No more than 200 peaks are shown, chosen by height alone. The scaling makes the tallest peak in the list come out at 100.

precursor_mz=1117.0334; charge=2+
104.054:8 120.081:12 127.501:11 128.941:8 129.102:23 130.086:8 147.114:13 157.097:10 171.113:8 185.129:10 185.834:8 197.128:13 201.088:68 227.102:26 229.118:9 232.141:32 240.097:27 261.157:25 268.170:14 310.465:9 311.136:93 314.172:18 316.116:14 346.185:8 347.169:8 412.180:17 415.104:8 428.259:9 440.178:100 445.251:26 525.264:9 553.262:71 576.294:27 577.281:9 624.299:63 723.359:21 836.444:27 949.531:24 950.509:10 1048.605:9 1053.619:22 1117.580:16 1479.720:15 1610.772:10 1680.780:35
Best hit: [-17.0265]-QQAEIAMDEADVIIFMVNGR, 99%
Elemental formula: C96H153N25O32S2
Calculated mass: 2232.0555 Da
Error: -1.5 ppm
Matched intensity: 68%
Cleavages seen: 13 of 19
Organism: Bacillus subtilis
Precursor neutral mass: 2232.052 Da
What each peak is: b4 at 440.178; b3 at 311.136; b5 at 553.262; internal AE at 201.088; b6 at 624.299; y2 at 232.141; b2 at 240.097; y5 at 576.294; y7 at 836.444; y4 at 445.251; y8 at 949.531; y6 at 723.359; internal AEI at 314.172; a4 at 412.180; internal DEA at 316.116; F immonium at 120.081; internal IA at 185.129; a5 at 525.264; y9 at 1048.605; y3 at 346.185; M immonium at 104.054

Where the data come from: Sample source (organism): Bacillus subtilis subsp. subtilis str. 168. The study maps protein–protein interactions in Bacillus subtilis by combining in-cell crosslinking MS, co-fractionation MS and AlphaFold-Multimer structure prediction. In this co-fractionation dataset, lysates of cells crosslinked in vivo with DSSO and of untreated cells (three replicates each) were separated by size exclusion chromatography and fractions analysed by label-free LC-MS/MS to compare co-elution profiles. The protease here was trypsin. Analysis was carried out on Q Exactive.